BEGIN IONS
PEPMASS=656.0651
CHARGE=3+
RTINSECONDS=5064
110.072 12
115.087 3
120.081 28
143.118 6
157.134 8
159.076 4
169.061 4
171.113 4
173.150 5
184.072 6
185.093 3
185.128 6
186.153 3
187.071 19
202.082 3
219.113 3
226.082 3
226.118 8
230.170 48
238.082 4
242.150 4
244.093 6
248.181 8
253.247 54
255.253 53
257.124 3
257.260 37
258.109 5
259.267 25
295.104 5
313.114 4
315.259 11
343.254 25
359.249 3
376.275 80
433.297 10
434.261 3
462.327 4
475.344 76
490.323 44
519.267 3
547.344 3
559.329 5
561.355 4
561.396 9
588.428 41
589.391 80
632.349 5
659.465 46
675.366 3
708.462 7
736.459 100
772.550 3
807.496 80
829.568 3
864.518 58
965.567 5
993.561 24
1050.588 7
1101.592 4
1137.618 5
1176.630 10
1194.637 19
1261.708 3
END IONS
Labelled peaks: y1 (376.275), y2 (475.344), y3 (588.428), y4 (659.465), y5 (772.550), y6 (829.568), b1 (343.254), b2 (490.323), b3 (589.391), b4 (736.459), b5 (807.496), b6 (864.518), b7 (993.561), b8 (1050.588), b9 (1137.618), b10 (1194.637), y1-NH3 (359.249), b10-H2O (1176.630), a1 (315.259), a2 (462.327), a3 (561.396), a4 (708.462), a7 (965.567), int. GL-CO (143.118), int. LA-CO (157.134), int. GE-CO (159.076), int. GE-H2O (169.061), int. GL (171.113), int. GSG-H2O (184.072), int. LA (185.128), int. GE (187.071), int. GSG (202.082), int. FA (219.113), int. GEG-H2O (226.082), int. GLA (242.150), int. GEG (244.093), int. AGE (258.109), immonium F (120.081), whole tag (230.170)
Sequences that fit: {"[TMT6plex]-IFVFAGEGSGLALVK[TMT6plex]": "very strong, 99%"}
Chemical formula: C88[13C]8H154N18[15N]2O23
Theoretical neutral mass: 1965.1705 Da
Explained intensity: 77%
Cleavages seen: 14 of 14
From protein: Probable aquaporin TIP-type (KIW84_013311, A0A9D5GXV7)
Residues: 32-46
Species: Pisum sativum
Precursor neutral mass: 1965.173 Da
Termini: one end was not made by the enzyme

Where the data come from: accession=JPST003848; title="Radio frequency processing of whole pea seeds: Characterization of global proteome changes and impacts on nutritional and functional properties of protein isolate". Organism: Lathyrus oleraceus subsp. oleraceus. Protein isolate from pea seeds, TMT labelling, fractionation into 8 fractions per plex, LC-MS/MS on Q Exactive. Sample details: material: seed protein isolate. The digest was prepared with trypsin. Acquisition was done on Q Exactive.